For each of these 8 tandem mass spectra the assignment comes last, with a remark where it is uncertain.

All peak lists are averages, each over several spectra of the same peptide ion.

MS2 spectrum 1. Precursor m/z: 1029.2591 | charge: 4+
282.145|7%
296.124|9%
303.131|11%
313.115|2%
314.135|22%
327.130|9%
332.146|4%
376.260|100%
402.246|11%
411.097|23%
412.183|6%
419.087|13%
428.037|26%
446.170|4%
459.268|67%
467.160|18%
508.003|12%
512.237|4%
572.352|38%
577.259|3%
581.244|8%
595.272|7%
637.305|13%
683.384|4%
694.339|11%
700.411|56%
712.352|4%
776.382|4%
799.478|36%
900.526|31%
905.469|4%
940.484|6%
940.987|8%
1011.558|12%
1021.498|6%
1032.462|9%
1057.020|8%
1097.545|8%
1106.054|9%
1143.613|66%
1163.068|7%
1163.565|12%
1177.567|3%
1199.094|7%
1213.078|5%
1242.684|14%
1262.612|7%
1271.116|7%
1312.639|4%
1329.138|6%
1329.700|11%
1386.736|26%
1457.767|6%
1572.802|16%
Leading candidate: ETTPTTVN[+0.9840]GGTVHFKGEVVNAAC[+57.0215]AVDAGSVDQTVQLGQVR, medium, 75%; alternatively ETTPTTVNGGTVHFKGEVVN[+0.9840]AAC[+57.0215]AVDAGSVDQTVQLGQVR, very low, 15%
Same sequence; the site is what is uncertain.
Peak identities (best match):
282.145|7% ?
296.124|9% ?
303.131|11% ?
313.115|2% ?
314.135|22% b3-H2O
327.130|9% ?
332.146|4% b3
376.260|100% ?
402.246|11% y3
411.097|23% ?
412.183|6% ?
419.087|13% ?
428.037|26% ?
446.170|4% C[+57.0215]AVD internal
459.268|67% y4
467.160|18% ?
508.003|12% ?
512.237|4% b5-H2O
572.352|38% y5
577.259|3% ?
581.244|8% ?
595.272|7% ?
637.305|13% ?
683.384|4% y6-NH3
694.339|11% ?
700.411|56% y6
712.352|4% b7-H2O
776.382|4% ?
799.478|36% y7
900.526|31% y8
905.469|4% ?
940.484|6% ?
940.987|8% ?
1011.558|12% y9-NH3
1021.498|6% ?
1032.462|9% ?
1057.020|8% ?
1097.545|8% b22-H2O²⁺
1106.054|9% ?
1143.613|66% y10
1163.068|7% ?
1163.565|12% ?
1177.567|3% b23-H2O²⁺
1199.094|7% ?
1213.078|5% b24-H2O²⁺
1242.684|14% y11
1262.612|7% b25-H2O²⁺
1271.116|7% ?
1312.639|4% ?
1329.138|6% b26²⁺
1329.700|11% ?
1386.736|26% y13
1457.767|6% y14
1572.802|16% y15

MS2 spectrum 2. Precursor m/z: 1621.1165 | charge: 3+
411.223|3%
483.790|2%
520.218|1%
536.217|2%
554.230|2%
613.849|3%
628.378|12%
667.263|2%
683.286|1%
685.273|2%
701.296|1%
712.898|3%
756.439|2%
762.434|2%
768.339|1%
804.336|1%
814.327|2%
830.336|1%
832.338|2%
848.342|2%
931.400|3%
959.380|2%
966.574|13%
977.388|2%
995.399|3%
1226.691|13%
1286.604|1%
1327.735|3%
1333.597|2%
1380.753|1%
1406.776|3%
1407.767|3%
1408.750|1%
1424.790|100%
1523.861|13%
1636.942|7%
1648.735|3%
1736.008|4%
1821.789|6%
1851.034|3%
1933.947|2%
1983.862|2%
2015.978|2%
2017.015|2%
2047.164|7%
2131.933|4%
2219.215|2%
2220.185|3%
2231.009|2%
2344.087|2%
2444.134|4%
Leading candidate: FM[+15.9949]STAMFYPC[+57.0215]NYGYINHTLSLDGDPVDVLVPTPYPLQPGSVIR, fairly high, 85%
Modifications: oxidation on M2 and carbamidomethylation on C10 | Share of listed intensity explained: 84% | Species: Escherichia coli | Order taken from the database: F1-A5, P9-D22, G23-D24, P25-V26, P33-Y34, P35-L36, P38-R43
Peak identities:
411.223|3% PVDV internal
483.790|2% y9²⁺
520.218|1% ?
536.217|2% b5-H2O
554.230|2% b5
613.849|3% y11²⁺
628.378|12% y6
667.263|2% b6-H2O
683.286|1% ?
685.273|2% b6
701.296|1% ?
712.898|3% y13²⁺
756.439|2% y7
762.434|2% y14²⁺
768.339|1% b7-CH4SO
804.336|1% a7
814.327|2% b7-H2O
830.336|1% ?
832.338|2% b7
848.342|2% ?
931.400|3% b8-CH4SO
959.380|2% ?
966.574|13% y9
977.388|2% b8-H2O
995.399|3% b8
1226.691|13% y11
1286.604|1% ?
1327.735|3% y12
1333.597|2% ?
1380.753|1% ?
1406.776|3% y13-H2O
1407.767|3% y13-NH3
1408.750|1% y13-NH3+i
1424.790|100% y13
1523.861|13% y14
1636.942|7% y15
1648.735|3% ?
1736.008|4% y16
1821.789|6% ?
1851.034|3% y17
1933.947|2% ?
1983.862|2% ?
2015.978|2% ?
2017.015|2% ?
2047.164|7% y19
2131.933|4% ?
2219.215|2% y21
2220.185|3% y21+i
2231.009|2% ?
2344.087|2% ?
2444.134|4% ?

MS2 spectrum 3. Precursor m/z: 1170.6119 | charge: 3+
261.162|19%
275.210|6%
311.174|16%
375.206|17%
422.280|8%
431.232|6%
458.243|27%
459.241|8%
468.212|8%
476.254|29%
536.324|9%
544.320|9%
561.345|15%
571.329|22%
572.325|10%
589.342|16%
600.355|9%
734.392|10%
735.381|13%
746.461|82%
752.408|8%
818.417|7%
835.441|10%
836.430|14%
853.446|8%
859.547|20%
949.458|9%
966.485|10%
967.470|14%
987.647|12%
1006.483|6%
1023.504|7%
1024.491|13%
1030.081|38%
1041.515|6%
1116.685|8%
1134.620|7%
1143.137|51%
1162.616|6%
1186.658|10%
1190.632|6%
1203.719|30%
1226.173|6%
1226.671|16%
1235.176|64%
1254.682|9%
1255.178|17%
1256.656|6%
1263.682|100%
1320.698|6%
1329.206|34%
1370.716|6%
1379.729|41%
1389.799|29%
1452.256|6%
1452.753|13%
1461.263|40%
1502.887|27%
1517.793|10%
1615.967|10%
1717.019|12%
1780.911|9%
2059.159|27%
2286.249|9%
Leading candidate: FLNTLYTMGPSPEPNMTILWSEKLPLNFKK, high, 99%
Modifications: none | Share of listed intensity explained: 91% | Species: Escherichia coli | Order taken from the database: F1-L2, P12-E13, P14-M16, P25-L26
Peak identities:
261.162|19% b2
275.210|6% y2
311.174|16% ?
375.206|17% b3
422.280|8% y3
431.232|6% ?
458.243|27% b4-H2O
459.241|8% b4-H2O+i
468.212|8% ?
476.254|29% b4
536.324|9% y4
544.320|9% ?
561.345|15% a5
571.329|22% b5-H2O
572.325|10% b5-H2O+i
589.342|16% b5
600.355|9% PLNFK internal
734.392|10% b6-H2O
735.381|13% b6-NH3
746.461|82% y6
752.408|8% b6
818.417|7% ?
835.441|10% b7-H2O
836.430|14% b7-NH3
853.446|8% b7
859.547|20% y7
949.458|9% ?
966.485|10% b8-H2O
967.470|14% b8-NH3
987.647|12% y8
1006.483|6% ?
1023.504|7% b9-H2O
1024.491|13% b9-NH3
1030.081|38% y17²⁺
1041.515|6% b9
1116.685|8% y9
1134.620|7% y19-NH3²⁺
1143.137|51% y19²⁺
1162.616|6% ?
1186.658|10% y20²⁺
1190.632|6% ?
1203.719|30% y10
1226.173|6% y21-H2O²⁺
1226.671|16% y21-NH3²⁺
1235.176|64% y21²⁺
1254.682|9% y22-H2O²⁺
1255.178|17% y22-NH3²⁺
1256.656|6% ?
1263.682|100% y22²⁺
1320.698|6% y23-NH3²⁺
1329.206|34% y23²⁺
1370.716|6% y24-H2O²⁺
1379.729|41% y24²⁺
1389.799|29% y11
1452.256|6% y25-H2O²⁺
1452.753|13% y25-NH3²⁺
1461.263|40% y25²⁺
1502.887|27% y12
1517.793|10% y26²⁺
1615.967|10% y13
1717.019|12% y14
1780.911|9% ?
2059.159|27% y17
2286.249|9% ?

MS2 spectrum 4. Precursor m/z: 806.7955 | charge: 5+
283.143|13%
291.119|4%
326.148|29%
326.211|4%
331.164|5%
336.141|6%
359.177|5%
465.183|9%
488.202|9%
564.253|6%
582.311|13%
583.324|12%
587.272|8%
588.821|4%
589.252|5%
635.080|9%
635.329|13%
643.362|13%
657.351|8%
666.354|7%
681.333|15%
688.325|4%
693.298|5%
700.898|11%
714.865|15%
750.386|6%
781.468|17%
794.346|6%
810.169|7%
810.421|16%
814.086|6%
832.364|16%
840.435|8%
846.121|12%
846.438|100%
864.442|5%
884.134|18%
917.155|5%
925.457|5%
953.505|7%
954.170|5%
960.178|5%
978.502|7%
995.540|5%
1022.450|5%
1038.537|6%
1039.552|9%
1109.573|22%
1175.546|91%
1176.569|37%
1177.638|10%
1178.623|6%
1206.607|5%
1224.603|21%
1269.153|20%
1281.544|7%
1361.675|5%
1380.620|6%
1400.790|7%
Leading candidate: GFMEVETPMMQVIPGGAAARPFITHHN[+0.9840]ALDLDMYLR, fairly high, 90%
Modifications: deamidation on N27 | Share of listed intensity explained: 46% | Species: Escherichia coli | Order taken from the database: G1-M3, P8-M9, M10-Q11, G15-H25, L31-D32, M33-R36
Peak identities:
283.143|13% y4-NH3²⁺
291.119|4% ?
326.148|29% ?
326.211|4% ?
331.164|5% ?
336.141|6% b3
359.177|5% MQV internal
465.183|9% b4
488.202|9% PMMQ internal
564.253|6% b5
582.311|13% y4
583.324|12% ?
587.272|8% PMMQV internal
588.821|4% ?
589.252|5% ?
635.080|9% ?
635.329|13% ?
643.362|13% ?
657.351|8% ?
666.354|7% ?
681.333|15% y11²⁺
688.325|4% ?
693.298|5% b6
700.898|11% ?
714.865|15% ?
750.386|6% ?
781.468|17% ?
794.346|6% b7
810.169|7% ?
810.421|16% y6
814.086|6% y22³⁺
832.364|16% ?
840.435|8% ?
846.121|12% ?
846.438|100% y23³⁺
864.442|5% ?
884.134|18% y24³⁺
917.155|5% y25³⁺
925.457|5% y7
953.505|7% ?
954.170|5% ?
960.178|5% ?
978.502|7% ?
995.540|5% ?
1022.450|5% b9
1038.537|6% y8
1039.552|9% ?
1109.573|22% y9
1175.546|91% ?
1176.569|37% ?
1177.638|10% ?
1178.623|6% ?
1206.607|5% y10-H2O
1224.603|21% y10
1269.153|20% y23²⁺
1281.544|7% b11
1361.675|5% y11
1380.620|6% b12
1400.790|7% ?

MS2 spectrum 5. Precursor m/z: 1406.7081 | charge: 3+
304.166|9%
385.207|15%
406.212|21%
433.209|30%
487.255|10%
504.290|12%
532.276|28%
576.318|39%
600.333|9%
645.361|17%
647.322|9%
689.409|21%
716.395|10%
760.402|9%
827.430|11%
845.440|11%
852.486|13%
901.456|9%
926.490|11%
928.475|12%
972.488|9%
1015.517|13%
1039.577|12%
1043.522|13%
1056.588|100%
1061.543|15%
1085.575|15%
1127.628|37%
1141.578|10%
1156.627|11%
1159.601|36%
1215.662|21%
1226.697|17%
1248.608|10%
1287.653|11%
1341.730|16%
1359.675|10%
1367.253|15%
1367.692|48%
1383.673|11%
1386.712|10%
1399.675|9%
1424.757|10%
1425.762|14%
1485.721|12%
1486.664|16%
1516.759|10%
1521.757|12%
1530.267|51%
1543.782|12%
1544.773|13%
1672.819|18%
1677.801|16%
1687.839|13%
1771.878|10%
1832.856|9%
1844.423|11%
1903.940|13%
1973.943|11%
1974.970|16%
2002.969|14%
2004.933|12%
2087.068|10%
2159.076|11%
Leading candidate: FGVEVIAETNVPLDPN[+0.9840]VHQAIAMVESDDVAPGNVLGIMQK, high, 99%
Modifications: deamidation on N16 | Share of listed intensity explained: 62% | Species: Escherichia coli | Order taken from the database: F1-V3, T9-V11, P12-D14, P15-A20, A22-M23, S26-D27, P31-V34, G36-I37, M38-K40
Peak identities:
304.166|9% b3
385.207|15% GVEV internal
406.212|21% y3
433.209|30% b4
487.255|10% ?
504.290|12% a5
532.276|28% b5
576.318|39% y5
600.333|9% ?
645.361|17% b6
647.322|9% ?
689.409|21% y6
716.395|10% b7
760.402|9% ?
827.430|11% b8-H2O
845.440|11% b8
852.486|13% ?
901.456|9% ?
926.490|11% ?
928.475|12% b9-H2O
972.488|9% ?
1015.517|13% ?
1039.577|12% y10-NH3
1043.522|13% ?
1056.588|100% y10
1061.543|15% ?
1085.575|15% ?
1127.628|37% y11
1141.578|10% b11-H2O
1156.627|11% ?
1159.601|36% b11
1215.662|21% ?
1226.697|17% y12
1248.608|10% ?
1287.653|11% ?
1341.730|16% y13
1359.675|10% ?
1367.253|15% ?
1367.692|48% y26²⁺
1383.673|11% ?
1386.712|10% ?
1399.675|9% ?
1424.757|10% ?
1425.762|14% ?
1485.721|12% ?
1486.664|16% ?
1516.759|10% ?
1521.757|12% y29-NH3²⁺
1530.267|51% y29²⁺
1543.782|12% y15
1544.773|13% y15+i
1672.819|18% y16
1677.801|16% ?
1687.839|13% ?
1771.878|10% y17
1832.856|9% ?
1844.423|11% ?
1903.940|13% ?
1973.943|11% y19
1974.970|16% y19+i
2002.969|14% ?
2004.933|12% ?
2087.068|10% y20
2159.076|11% ?

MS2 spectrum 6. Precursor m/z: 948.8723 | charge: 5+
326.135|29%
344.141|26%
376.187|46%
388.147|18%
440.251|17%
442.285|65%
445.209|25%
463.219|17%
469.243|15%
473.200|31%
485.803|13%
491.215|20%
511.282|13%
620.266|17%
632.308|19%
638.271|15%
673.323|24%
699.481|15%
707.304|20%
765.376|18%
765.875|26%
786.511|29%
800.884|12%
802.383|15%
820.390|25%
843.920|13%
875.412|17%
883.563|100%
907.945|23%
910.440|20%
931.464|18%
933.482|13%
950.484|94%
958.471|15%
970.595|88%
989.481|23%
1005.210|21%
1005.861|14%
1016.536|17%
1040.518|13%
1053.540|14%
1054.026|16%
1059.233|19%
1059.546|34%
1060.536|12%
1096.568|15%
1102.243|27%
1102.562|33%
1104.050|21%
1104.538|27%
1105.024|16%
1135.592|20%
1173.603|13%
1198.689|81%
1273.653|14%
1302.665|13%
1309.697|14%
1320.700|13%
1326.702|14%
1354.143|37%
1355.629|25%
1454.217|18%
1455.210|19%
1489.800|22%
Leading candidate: E[-18.0106]VDFFSIGTNDLTQYTLAVDRGNDM[+15.9949]ISHLYQPMSPSVLNLIK, fairly high, 90%
Modifications: cyclisation to pyroglutamate on E1 and oxidation on M25 | Share of listed intensity explained: 38% | Species: Escherichia coli | Order taken from the database: E1-D3, G8-L29, Y30-Q31, P32-M33, V37-K42
Peak identities:
326.135|29% b3
344.141|26% ?
376.187|46% ?
388.147|18% GTND internal
440.251|17% ?
442.285|65% y8²⁺
445.209|25% a4
463.219|17% ?
469.243|15% ?
473.200|31% b4
485.803|13% y9²⁺
491.215|20% ?
511.282|13% PSVLN internal
620.266|17% b5
632.308|19% ?
638.271|15% ?
673.323|24% ?
699.481|15% y6
707.304|20% b6
765.376|18% ?
765.875|26% ?
786.511|29% y7
800.884|12% ?
802.383|15% b7-H2O
820.390|25% b7
843.920|13% ?
875.412|17% ?
883.563|100% y8
907.945|23% ?
910.440|20% ?
931.464|18% ?
933.482|13% ?
950.484|94% ?
958.471|15% ?
970.595|88% y9
989.481|23% ?
1005.210|21% ?
1005.861|14% ?
1016.536|17% ?
1040.518|13% ?
1053.540|14% ?
1054.026|16% ?
1059.233|19% ?
1059.546|34% ?
1060.536|12% ?
1096.568|15% ?
1102.243|27% ?
1102.562|33% ?
1104.050|21% ?
1104.538|27% ?
1105.024|16% ?
1135.592|20% ?
1173.603|13% ?
1198.689|81% y11
1273.653|14% ?
1302.665|13% ?
1309.697|14% ?
1320.700|13% ?
1326.702|14% ?
1354.143|37% ?
1355.629|25% ?
1454.217|18% ?
1455.210|19% ?
1489.800|22% y13

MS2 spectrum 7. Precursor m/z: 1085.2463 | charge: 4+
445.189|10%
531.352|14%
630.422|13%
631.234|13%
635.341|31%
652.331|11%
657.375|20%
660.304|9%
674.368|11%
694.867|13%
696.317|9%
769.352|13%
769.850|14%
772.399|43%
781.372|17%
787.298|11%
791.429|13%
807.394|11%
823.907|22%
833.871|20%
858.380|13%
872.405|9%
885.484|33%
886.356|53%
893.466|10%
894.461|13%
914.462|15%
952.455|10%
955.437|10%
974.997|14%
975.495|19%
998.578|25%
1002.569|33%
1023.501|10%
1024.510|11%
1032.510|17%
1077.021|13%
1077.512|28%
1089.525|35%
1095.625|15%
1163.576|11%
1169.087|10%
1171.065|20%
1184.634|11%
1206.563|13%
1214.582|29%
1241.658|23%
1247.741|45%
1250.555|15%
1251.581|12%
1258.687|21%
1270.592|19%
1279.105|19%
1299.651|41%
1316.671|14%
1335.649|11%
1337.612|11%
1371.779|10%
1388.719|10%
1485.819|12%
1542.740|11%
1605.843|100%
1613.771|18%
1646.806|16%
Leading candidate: FDGNTDHVPPGLSAEELESYN[+0.9840]DYDN[+0.9840]ANLYNDHVVASLIK, medium, 70%; alternatively FDGNTDHVPPGLSAEELESYN[+0.9840]DYDNAN[+0.9840]LYNDHVVASLIK, very low, 10%; alternatively FDGNTDHVPPGLSAEELESYNDYDN[+0.9840]AN[+0.9840]LYNDHVVASLIK, very low, 5%
Same sequence; the site is what is uncertain.
Peak identities (best match):
445.189|10% ?
531.352|14% y5
630.422|13% y6
631.234|13% ?
635.341|31% ?
652.331|11% ?
657.375|20% ?
660.304|9% b13-H2O²⁺
674.368|11% ?
694.867|13% ?
696.317|9% b14-NH3²⁺
769.352|13% b15²⁺
769.850|14% b15²⁺+i
772.399|43% ?
781.372|17% ?
787.298|11% b7
791.429|13% ?
807.394|11% ?
823.907|22% ?
833.871|20% b16²⁺
858.380|13% a8
872.405|9% ?
885.484|33% ?
886.356|53% b8
893.466|10% ?
894.461|13% ?
914.462|15% ?
952.455|10% ?
955.437|10% ?
974.997|14% ?
975.495|19% y17²⁺
998.578|25% ?
1002.569|33% ?
1023.501|10% ?
1024.510|11% y18-NH3²⁺
1032.510|17% ?
1077.021|13% ?
1077.512|28% ?
1089.525|35% ?
1095.625|15% y10
1163.576|11% ?
1169.087|10% ?
1171.065|20% ?
1184.634|11% ?
1206.563|13% y21-H2O²⁺
1214.582|29% ?
1241.658|23% y11-NH3
1247.741|45% ?
1250.555|15% b12
1251.581|12% ?
1258.687|21% y11
1270.592|19% ?
1279.105|19% ?
1299.651|41% ?
1316.671|14% ?
1335.649|11% ?
1337.612|11% b13
1371.779|10% y12
1388.719|10% ?
1485.819|12% y13
1542.740|11% ?
1605.843|100% ?
1613.771|18% ?
1646.806|16% ?

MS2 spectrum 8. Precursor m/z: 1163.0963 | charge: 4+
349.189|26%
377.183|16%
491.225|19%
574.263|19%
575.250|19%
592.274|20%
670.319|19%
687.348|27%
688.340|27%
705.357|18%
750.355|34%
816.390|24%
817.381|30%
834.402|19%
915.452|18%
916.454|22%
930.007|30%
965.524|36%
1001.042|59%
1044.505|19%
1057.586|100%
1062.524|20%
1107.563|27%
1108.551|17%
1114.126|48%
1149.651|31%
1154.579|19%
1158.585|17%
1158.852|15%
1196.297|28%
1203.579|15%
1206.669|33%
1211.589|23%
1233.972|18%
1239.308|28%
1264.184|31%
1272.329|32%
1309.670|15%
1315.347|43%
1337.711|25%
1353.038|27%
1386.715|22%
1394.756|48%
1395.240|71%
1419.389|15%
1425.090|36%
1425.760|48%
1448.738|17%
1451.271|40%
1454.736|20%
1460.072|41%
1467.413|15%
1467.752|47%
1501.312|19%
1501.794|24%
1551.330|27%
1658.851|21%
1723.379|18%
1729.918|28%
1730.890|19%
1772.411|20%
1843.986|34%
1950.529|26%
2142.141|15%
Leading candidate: FTGANTLEVEGEN[+0.9840]GKTVINFDNAIIAAGSRPIQLPFIPHEDPR, high, 98%
Modifications: deamidation on N13 | Share of listed intensity explained: 67% | Species: Escherichia coli | Order taken from the database: F1-T2, V9-E10, G11-K15, T16-V17, G28-L34, P35-I37, P38-D41, P42-R43
Peak identities:
349.189|26% a4
377.183|16% b4
491.225|19% b5
574.263|19% b6-H2O
575.250|19% b6-NH3
592.274|20% b6
670.319|19% ?
687.348|27% b7-H2O
688.340|27% b7-NH3
705.357|18% b7
750.355|34% y6
816.390|24% b8-H2O
817.381|30% b8-NH3
834.402|19% b8
915.452|18% b9-H2O
916.454|22% b9-NH3
930.007|30% y16²⁺
965.524|36% y17²⁺
1001.042|59% y18²⁺
1044.505|19% b10-H2O
1057.586|100% y19²⁺
1062.524|20% b10
1107.563|27% y9
1108.551|17% y9+i
1114.126|48% y20²⁺
1149.651|31% y21²⁺
1154.579|19% ?
1158.585|17% precursor-H2O⁴⁺
1158.852|15% precursor-NH3⁴⁺
1196.297|28% ?
1203.579|15% ?
1206.669|33% y22²⁺
1211.589|23% ?
1233.972|18% ?
1239.308|28% ?
1264.184|31% y23²⁺
1272.329|32% ?
1309.670|15% ?
1315.347|43% ?
1337.711|25% y24²⁺
1353.038|27% ?
1386.715|22% ?
1394.756|48% y25²⁺
1395.240|71% y25²⁺+i
1419.389|15% ?
1425.090|36% y39³⁺
1425.760|48% ?
1448.738|17% y40³⁺
1451.271|40% y26²⁺
1454.736|20% ?
1460.072|41% b41³⁺
1467.413|15% ?
1467.752|47% y41³⁺
1501.312|19% ?
1501.794|24% ?
1551.330|27% y28²⁺
1658.851|21% ?
1723.379|18% ?
1729.918|28% ?
1730.890|19% ?
1772.411|20% ?
1843.986|34% ?
1950.529|26% b37²⁺
2142.141|15% ?

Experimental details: The biological material was derived from Escherichia coli. Fragmentation method: HCD.